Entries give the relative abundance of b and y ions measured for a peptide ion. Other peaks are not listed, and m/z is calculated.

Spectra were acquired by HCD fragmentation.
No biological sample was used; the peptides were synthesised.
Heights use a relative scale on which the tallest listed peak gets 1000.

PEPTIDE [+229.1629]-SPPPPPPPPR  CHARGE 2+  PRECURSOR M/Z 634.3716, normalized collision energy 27
175.119 = 20 = y1
317.202 = 840 = b1
330.695 = 30 = y6++
369.224 = 10 = y3
379.221 = 200 = y7++
414.255 = 20 = b2
427.748 = 140 = y8++
476.274 = 1000 = y9++
511.308 = 10 = b3
563.330 = 30 = y5
608.361 = 10 = b4
660.383 = 30 = y6
705.413 = 10 = b5
757.436 = 90 = y7
854.488 = 70 = y8
951.541 = 400 = y9

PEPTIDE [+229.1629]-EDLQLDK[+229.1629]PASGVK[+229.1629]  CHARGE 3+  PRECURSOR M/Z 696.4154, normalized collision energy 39
359.213 = 180 = b1
376.276 = 330 = y1
394.247 = 20 = y6++
474.240 = 640 = b2
475.344 = 60 = y2
532.366 = 150 = y3
572.876 = 1000 = y7++
587.324 = 160 = b3
619.398 = 210 = y4
630.390 = 90 = y8++
650.879 = 300 = b7++
686.932 = 100 = y9++
690.435 = 160 = y5
699.406 = 50 = b8++
715.382 = 240 = b4
734.924 = 60 = b9++
750.961 = 60 = y10++
778.440 = 30 = b10++
787.488 = 560 = y6
806.951 = 70 = b11++
807.503 = 160 = y11++
828.466 = 90 = b5
856.485 = 60 = b12++
865.017 = 60 = y12++
943.493 = 540 = b6
1259.772 = 20 = y8
1300.751 = 20 = b7

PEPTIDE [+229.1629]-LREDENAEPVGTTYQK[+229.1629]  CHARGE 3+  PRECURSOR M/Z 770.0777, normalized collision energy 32
334.202 = 27 = y3++
372.216 = 213 = b4++
376.276 = 293 = y1
436.737 = 53 = b5++
493.759 = 147 = b6++
504.334 = 360 = y2
529.277 = 213 = b7++
561.821 = 240 = y8++
593.799 = 1000 = b8++
642.325 = 547 = b9++
667.398 = 347 = y3
691.859 = 240 = b10++
720.370 = 173 = b11++
743.425 = 67 = b4
768.445 = 267 = y4
770.894 = 227 = b12++
821.418 = 53 = b13++
869.493 = 147 = y5
872.468 = 27 = b5
902.949 = 27 = b14++
926.514 = 560 = y6
966.979 = 27 = b15++
986.510 = 53 = b6
1025.583 = 107 = y7
1057.548 = 80 = b7
1122.636 = 347 = y8
1186.590 = 480 = b8
1251.678 = 13 = y9
1382.711 = 40 = b10
1439.733 = 27 = b11

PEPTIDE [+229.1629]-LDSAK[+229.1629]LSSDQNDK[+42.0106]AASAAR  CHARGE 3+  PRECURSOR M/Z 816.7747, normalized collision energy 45
175.119 = 1000 = y1
246.156 = 160 = y2
317.193 = 140 = y3
343.254 = 380 = b1
404.225 = 190 = y4
458.281 = 950 = b2
475.262 = 200 = y5
487.308 = 310 = b5++
543.850 = 110 = b6++
545.313 = 410 = b3
546.299 = 290 = y6
587.366 = 100 = b7++
616.350 = 270 = b4
688.395 = 390 = b9++
716.405 = 980 = y7
752.425 = 80 = b10++
809.446 = 70 = b11++
831.432 = 140 = y8
866.960 = 150 = b12++
945.475 = 80 = y9
1073.533 = 320 = y10
1362.624 = 100 = y13